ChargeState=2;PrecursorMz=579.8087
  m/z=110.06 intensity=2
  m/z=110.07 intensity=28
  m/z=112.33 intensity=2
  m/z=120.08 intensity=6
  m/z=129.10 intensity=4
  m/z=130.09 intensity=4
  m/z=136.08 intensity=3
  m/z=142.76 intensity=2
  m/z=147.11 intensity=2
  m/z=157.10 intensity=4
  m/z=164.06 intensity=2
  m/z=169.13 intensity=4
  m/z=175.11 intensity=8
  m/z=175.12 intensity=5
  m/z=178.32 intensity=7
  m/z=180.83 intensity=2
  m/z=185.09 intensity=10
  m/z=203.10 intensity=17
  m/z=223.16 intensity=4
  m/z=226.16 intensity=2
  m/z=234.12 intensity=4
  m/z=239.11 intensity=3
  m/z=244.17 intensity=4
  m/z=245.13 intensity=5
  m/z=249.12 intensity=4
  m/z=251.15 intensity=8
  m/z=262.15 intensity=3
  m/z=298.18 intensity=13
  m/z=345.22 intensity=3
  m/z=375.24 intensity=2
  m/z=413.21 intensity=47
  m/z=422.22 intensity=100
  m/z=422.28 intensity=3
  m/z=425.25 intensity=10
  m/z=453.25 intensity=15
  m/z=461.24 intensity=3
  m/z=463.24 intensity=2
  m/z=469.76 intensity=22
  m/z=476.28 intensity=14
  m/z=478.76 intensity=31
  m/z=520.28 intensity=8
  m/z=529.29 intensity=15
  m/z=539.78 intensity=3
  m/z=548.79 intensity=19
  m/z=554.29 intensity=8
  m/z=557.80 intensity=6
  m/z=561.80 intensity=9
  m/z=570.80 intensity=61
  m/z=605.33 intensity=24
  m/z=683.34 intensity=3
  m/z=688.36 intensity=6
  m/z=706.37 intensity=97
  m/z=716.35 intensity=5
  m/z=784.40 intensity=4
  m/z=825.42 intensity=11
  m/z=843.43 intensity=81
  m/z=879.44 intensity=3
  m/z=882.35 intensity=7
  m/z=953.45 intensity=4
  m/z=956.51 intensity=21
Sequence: TTIHTETISR
Confidence in the match: near certain, 99%
Also possible: none
Modifications: none
Calculated mass: 1157.6041 Da
Mass error: -1.0 ppm
Neutral mass: 1157.603 Da
Residues the ladder does not order: none
Assignments: 175.12: y1; 262.15: y2; 375.24: y3; 476.28: y4; 605.33: y5; 706.37: y6; 843.43: y7; 422.22: y7++; 956.51: y8; 478.76: y8++; 529.29: y9++; 203.10: b2; 453.25: b4; 554.29: b5; 683.34: b6; 245.13: y2-NH3; 688.36: y6-H2O; 825.42: y7-H2O; 413.21: y7-H2O++; 469.76: y8-H2O++; 520.28: y9-H2O++; 185.09: b2-H2O; 298.18: b3-H2O; 175.11: a2; 425.25: a4; 570.80: prec-H2O++; 223.16: IH-CO internal; 239.11: HT internal; 251.15: IH internal; 110.07: immonium H

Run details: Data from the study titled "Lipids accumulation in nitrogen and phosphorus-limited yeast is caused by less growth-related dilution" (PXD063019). Species listed for the study: Yarrowia lipolytica and Rhodotorula toruloides. Recorded for this sample: strain: IFO0880; material: cells; method: label-free data-dependent acquisition, Orbitrap Fusion Lumos. Proteins were subjected to digestion with trypsin. Peptide fragmentation: HCD.